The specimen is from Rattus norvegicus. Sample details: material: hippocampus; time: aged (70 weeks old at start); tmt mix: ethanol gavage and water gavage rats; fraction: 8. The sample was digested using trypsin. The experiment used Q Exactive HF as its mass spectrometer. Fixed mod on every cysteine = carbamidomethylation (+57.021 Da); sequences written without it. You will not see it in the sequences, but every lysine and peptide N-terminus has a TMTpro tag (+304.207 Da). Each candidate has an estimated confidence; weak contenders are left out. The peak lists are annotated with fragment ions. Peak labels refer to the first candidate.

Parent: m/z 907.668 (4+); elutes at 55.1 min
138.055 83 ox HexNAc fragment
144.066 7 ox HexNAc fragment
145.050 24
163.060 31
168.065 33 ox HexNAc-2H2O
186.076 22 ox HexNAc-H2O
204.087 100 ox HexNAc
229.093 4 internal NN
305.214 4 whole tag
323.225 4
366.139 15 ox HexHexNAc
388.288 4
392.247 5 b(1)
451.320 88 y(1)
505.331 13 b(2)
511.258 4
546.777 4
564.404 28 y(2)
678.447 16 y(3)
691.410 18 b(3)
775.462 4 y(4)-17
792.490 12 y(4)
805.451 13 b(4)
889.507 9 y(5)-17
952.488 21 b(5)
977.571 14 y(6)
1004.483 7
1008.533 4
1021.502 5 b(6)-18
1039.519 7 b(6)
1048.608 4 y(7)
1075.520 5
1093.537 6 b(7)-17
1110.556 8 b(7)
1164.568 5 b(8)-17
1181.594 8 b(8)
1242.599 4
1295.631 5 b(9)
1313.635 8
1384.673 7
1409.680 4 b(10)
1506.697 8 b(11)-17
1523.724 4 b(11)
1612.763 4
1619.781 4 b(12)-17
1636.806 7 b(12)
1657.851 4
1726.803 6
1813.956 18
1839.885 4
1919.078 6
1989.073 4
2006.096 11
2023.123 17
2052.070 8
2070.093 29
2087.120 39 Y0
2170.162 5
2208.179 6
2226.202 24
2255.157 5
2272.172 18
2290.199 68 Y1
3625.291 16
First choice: SLWN[+1540.5285]M[+15.9949]SAANNNIK 90%
PTMs: an N-glycan of composition HexNAc2Hex7 on N4 and oxidation on M5; Elemental formula: C136[13C]14H245N23[15N]4O72S; Monoisotopic mass: 3626.6412 Da; Bond coverage: 12 of 12; Precursor neutral mass: 3626.643 Da; Residues the ladder does not order: none